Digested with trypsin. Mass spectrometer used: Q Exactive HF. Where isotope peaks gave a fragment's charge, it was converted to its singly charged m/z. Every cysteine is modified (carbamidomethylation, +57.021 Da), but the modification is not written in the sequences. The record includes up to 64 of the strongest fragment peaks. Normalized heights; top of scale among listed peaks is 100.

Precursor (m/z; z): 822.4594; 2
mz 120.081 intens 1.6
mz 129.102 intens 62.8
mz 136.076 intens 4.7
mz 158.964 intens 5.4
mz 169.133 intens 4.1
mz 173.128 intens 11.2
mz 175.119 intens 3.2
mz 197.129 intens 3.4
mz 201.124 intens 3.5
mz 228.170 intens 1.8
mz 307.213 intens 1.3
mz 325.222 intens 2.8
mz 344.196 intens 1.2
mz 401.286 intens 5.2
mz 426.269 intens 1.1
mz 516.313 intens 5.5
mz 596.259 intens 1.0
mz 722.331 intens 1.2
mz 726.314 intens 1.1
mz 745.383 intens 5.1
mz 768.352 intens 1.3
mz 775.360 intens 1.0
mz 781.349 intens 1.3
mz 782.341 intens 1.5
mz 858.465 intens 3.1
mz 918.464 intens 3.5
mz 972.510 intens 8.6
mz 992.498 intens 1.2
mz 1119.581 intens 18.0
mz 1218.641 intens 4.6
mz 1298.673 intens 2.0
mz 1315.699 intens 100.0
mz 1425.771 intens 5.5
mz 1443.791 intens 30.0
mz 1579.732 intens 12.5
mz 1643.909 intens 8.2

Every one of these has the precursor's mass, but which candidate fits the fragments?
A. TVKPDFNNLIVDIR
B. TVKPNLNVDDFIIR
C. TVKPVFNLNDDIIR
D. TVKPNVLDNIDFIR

Option C.

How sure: confident, 99%
Peak labels: 175.119: y(1)+; 401.286: y(3)+; 516.313: y(4)+; 745.383: y(6)+; 858.465: y(7)+; 972.510: y(8)+; 1119.581: y(9)+; 1218.641: y(10)+; 1315.699: y(11)+; 1443.791: y(12)+; 201.124: b(2)+; 426.269: b(4)+; 1298.673: y(11)-NH3+; 1425.771: y(12)-H2O+; 173.128: a(2)+; 1643.909: precursor+; 169.133: internal-PV-CO; 197.129: internal-PV; 228.170: internal-VK; 325.222: internal-VKP; 344.196: internal-PVF; 120.081: imm F